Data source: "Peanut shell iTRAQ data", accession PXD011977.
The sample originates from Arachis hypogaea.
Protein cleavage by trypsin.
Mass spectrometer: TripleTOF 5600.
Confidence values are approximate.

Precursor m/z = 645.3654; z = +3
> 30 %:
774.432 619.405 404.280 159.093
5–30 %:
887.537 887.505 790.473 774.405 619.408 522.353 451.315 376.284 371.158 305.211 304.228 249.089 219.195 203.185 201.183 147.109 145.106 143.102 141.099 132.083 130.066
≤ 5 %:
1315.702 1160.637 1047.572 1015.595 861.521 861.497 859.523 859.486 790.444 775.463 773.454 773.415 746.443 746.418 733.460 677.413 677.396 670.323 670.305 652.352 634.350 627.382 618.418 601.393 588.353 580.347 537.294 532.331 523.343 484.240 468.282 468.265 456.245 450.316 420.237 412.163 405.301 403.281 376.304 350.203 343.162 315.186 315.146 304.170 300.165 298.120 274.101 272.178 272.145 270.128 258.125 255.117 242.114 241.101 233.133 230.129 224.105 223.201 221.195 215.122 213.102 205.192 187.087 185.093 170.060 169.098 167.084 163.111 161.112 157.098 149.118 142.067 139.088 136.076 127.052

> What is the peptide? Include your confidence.
[iTRAQ8plex]-VPSGEIWAGNPAK[iTRAQ8plex] [0.99]

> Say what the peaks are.
internal-PS-CO at 157.098, Imm-W at 159.093, internal-PA at 169.098, internal-PS at 185.093, internal-WA-CO at 230.129, internal-PSG at 242.114, internal-WA at 258.125, whole tag at 305.211, internal-WAG at 315.146, internal-PSGE at 371.158, a1 at 376.284, b1 at 404.280, y1 at 451.315, internal-PSGEI at 484.240, y2 at 522.353, y3 at 619.408, b4-H2O at 627.382, internal-PSGEIW at 670.323, y4 at 733.460, y5-NH3 at 773.454, b5 at 774.432, y5 at 790.473, a6 at 859.523, y6 at 861.521, b6 at 887.505, y7 at 1047.572, b10 at 1315.702

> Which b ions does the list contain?
b1, b5, b6 and b10.

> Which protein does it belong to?
Gamma carbonic anhydrase 1 (Ahy_B06g086132, A0A444YWV3), residues 175 to 187.

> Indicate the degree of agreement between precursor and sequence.
Theoretical m/z 645.3700; mass error -7.2 ppm.

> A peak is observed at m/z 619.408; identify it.
m/z 619.408 corresponds to y3, i.e. the last 3 residues (PAK), charge 1+.